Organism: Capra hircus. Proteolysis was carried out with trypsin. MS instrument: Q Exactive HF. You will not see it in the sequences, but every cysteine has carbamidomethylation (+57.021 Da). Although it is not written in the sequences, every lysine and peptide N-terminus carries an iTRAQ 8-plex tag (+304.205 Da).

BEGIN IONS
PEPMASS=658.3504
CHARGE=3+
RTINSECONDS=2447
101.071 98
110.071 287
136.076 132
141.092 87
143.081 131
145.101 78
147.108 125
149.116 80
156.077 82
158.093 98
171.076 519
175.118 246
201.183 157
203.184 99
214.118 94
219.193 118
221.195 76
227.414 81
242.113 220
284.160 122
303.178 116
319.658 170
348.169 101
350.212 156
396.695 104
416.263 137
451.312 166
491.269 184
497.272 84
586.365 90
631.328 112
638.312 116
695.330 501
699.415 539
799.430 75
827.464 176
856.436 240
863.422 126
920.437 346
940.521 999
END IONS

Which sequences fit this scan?
1. GEM[Oxidation]GPAGIP[Oxidation]GAP[Oxidation]GLLGAR - 0.90

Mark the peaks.
940.521	y10
699.415	y7
171.076	int P[Oxidation]G
695.330	b4
920.437	b7
175.118	y1
242.113	int P[Oxidation]GA
827.464	y9
350.212	y7 2+
416.263	y4
143.081	int P[Oxidation]G-CO
863.422	b6
284.160	int GIP[Oxidation]
638.312	b3
303.178	y3
158.093	y1-NH3
586.365	y6

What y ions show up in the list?
y1, y3, y4, y6, y7, y9 and y10.

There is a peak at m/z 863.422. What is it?
The ion observed at m/z 863.422 is b6. It represents the first 6 residues (GEMGPA), charge 1+.

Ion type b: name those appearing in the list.
b3, b4, b6 and b7.

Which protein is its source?
Collagen type III alpha 1 chain (A0A8C2PK95), residues 397 to 414; the same sequence is also encoded elsewhere (other genes: 1).